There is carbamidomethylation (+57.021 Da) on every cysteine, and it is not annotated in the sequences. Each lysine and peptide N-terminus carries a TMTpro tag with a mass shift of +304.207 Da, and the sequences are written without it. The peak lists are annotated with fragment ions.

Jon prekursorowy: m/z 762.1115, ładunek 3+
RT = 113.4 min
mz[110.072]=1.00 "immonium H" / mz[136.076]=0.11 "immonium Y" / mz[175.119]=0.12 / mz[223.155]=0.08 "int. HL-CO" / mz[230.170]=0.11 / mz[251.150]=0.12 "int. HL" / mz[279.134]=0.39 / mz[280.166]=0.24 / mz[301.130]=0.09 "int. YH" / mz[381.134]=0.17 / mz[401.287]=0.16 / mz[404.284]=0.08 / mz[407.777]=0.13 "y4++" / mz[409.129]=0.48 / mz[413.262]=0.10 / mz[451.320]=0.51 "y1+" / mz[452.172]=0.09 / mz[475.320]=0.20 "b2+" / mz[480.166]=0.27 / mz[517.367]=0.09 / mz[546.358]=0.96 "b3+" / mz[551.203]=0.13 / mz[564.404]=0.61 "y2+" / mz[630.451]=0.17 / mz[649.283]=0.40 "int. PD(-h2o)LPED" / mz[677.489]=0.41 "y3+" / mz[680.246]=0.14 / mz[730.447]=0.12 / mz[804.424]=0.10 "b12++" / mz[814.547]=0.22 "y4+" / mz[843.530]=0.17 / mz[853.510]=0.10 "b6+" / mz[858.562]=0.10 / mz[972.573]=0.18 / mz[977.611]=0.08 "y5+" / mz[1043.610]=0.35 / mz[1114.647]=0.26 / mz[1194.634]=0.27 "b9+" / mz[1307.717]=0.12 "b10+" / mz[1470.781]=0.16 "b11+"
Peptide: GLAPD(-h2o)LPEDLYHLIK
Est. probability: 75%
Runners-up: GLAPDLPED(-h2o)LYHLIK, probability 10%
Organism: Homo sapiens; Observed mass: 2283.313 Da

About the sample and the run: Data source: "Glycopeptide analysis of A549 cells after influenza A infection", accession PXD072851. Proteolytic enzyme: trypsin. Fragmentation technique: HCD.